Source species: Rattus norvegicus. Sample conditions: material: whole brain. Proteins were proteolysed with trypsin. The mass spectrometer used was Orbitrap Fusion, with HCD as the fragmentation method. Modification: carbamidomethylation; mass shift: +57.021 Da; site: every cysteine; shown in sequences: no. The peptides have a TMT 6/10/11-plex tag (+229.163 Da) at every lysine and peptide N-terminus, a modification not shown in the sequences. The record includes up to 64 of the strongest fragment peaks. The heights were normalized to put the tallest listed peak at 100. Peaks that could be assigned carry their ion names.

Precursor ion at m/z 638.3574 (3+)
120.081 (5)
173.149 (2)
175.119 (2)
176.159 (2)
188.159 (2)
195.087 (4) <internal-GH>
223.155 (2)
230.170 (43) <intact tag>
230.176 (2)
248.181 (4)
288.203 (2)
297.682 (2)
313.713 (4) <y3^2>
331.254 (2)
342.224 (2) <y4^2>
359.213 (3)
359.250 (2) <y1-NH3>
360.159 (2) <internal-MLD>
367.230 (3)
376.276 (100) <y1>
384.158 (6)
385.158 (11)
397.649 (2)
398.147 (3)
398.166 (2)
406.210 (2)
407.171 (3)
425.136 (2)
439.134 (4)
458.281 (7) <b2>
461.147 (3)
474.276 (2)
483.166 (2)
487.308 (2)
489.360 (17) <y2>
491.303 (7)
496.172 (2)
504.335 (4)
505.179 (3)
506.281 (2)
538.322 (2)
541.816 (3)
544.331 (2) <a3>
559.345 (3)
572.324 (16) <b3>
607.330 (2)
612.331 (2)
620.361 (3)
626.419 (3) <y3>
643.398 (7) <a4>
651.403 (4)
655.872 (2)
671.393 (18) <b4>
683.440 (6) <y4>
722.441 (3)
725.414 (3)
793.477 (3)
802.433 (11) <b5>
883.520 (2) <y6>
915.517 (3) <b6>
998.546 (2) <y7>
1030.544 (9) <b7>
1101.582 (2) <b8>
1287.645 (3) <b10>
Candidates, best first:
1. LDNVMLDAEGHIK [confident, 99%]
Elemental formula: C78[13C]8H143N19[15N]2O25S | Theoretical neutral mass: 1912.0494 Da | Intensity explained: 68% | Backbone bonds with an ion: 11 of 12 | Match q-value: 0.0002 | Protein: Protein kinase C gamma type (Prkcg, P63319)